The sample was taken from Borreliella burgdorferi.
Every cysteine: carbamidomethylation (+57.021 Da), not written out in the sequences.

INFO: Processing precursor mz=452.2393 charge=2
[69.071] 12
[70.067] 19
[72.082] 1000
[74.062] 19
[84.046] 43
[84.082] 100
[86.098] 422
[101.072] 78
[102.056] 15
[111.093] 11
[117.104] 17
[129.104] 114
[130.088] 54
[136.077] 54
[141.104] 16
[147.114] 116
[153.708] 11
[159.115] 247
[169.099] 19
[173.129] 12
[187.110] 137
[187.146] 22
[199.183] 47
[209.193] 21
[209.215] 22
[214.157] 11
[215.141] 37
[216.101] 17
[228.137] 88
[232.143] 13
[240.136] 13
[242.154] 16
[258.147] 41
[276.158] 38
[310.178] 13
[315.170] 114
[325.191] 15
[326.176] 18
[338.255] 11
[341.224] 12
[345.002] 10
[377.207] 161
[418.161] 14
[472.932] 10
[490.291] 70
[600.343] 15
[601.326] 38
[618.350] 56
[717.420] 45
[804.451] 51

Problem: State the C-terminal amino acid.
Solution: K = lysine.

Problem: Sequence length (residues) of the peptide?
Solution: It contains 7 residues.

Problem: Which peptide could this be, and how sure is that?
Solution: (ac)-IEELTEK
Posterior probability: 99%

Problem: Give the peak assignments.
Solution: 74.06 -> immonium T; 84.05 -> immonium E-H2O; 84.08 -> immonium K-NH3; 86.10 -> immonium L/I; 102.06 -> immonium E; 129.10 -> y1-H2O; 130.09 -> y1-NH3; 147.11 -> y1; 258.15 -> y2-H2O; 276.16 -> y2; 377.21 -> y3; 490.29 -> y4; 601.33 -> y5-H2O

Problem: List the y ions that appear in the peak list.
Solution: y1, y2, y3 and y4.